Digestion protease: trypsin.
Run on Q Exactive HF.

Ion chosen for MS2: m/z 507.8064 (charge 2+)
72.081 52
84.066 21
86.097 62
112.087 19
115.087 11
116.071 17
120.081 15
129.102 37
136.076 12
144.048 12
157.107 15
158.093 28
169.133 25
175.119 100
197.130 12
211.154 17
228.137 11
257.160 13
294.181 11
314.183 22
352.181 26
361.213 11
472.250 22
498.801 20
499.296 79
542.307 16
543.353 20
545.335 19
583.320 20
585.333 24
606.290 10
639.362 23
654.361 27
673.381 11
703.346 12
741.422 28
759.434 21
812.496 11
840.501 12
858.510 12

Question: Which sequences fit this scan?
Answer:
#1 RVSELVGVR [confident]

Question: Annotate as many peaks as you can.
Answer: 175.119: y1 +R; 543.353: y5; 759.434: y7 +SE; 858.510: y8 +V; 472.250: b4; 585.333: b5 +L; 741.422: b7 +VG; 840.501: b8 +V; 157.107: y1-H2O; 158.093: y1-NH3; 257.160: y2-NH3; 314.183: y3-NH3; 812.496: a8; 498.801: prec-H2O 2+; 499.296: prec-NH3 2+; 72.081: immonium V; 86.097: immonium L/I; 112.087: immonium R-NH3